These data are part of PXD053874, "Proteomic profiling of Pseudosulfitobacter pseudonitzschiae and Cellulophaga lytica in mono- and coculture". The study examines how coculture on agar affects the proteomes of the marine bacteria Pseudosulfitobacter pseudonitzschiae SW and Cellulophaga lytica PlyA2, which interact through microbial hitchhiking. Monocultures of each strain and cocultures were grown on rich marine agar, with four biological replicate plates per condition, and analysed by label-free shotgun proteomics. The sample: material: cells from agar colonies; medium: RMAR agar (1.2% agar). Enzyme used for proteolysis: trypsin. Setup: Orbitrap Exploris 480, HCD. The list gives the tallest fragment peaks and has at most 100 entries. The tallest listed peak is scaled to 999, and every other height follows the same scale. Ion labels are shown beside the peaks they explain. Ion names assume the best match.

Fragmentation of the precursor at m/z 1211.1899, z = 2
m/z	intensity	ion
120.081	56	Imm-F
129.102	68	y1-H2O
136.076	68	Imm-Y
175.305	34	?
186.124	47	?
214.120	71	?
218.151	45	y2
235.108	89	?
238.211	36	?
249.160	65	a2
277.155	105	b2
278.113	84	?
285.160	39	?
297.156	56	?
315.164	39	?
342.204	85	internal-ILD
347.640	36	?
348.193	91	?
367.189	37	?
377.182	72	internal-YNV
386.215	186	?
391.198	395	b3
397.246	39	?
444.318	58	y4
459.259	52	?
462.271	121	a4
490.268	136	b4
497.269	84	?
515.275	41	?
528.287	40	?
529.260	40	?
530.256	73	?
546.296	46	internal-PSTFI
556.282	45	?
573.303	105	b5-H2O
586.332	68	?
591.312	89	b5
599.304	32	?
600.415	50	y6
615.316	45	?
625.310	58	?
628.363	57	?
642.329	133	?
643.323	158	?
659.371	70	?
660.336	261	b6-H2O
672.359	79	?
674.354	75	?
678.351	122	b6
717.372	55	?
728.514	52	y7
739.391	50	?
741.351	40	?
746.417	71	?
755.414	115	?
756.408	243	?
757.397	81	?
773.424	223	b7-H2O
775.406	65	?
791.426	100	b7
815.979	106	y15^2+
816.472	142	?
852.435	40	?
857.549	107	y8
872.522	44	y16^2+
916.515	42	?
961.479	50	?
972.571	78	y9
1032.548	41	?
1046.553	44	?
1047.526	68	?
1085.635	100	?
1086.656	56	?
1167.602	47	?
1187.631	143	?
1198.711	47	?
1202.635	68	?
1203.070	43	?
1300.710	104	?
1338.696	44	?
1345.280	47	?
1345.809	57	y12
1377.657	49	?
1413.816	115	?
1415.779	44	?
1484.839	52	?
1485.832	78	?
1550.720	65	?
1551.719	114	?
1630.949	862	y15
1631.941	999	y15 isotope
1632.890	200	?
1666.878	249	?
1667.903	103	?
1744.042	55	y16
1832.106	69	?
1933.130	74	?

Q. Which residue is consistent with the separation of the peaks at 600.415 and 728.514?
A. Gap: 128.099 | Match: lysine (K) | Residue mass: 128.095

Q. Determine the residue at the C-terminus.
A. Lysine, written K.

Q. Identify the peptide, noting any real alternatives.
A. LYNVTSIPSTFILDEKGVIIAK
How sure: almost certain
Other possibilities: -

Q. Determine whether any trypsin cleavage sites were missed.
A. After K16; 1 in total.